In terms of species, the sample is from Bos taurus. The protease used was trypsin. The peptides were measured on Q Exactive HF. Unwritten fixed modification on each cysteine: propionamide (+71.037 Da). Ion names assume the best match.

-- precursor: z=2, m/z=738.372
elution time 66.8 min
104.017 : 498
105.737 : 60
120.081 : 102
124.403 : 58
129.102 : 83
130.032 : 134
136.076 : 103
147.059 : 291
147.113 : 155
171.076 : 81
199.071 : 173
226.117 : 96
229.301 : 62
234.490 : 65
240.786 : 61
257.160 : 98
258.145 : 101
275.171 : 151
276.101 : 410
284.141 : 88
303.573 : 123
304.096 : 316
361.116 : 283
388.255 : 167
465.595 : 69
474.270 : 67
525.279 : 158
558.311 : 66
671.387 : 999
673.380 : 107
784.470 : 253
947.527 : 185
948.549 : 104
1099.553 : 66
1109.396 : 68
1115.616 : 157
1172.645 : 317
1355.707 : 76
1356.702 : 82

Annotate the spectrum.
y1-18 = 129.102, immonium Y = 136.076, a1 = 147.059, y1 = 147.113, int GPA = 226.117, y2-18 = 257.160, y2-17 = 258.145, y2 = 275.171, a2 = 276.101, int PW = 284.141, b2 = 304.096, b3 = 361.116, y3 = 388.255, y7^2 = 474.270, int PWLQ = 525.279, y9^2 = 558.311, y5 = 671.387, y6 = 784.470, y7 = 947.527, y9 = 1115.616, y10 = 1172.645

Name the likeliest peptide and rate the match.
CEGPAYLPWLQK [secure, 99%]

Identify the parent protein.
D-aspartate oxidase (DDO, P31228), residues 141 to 152.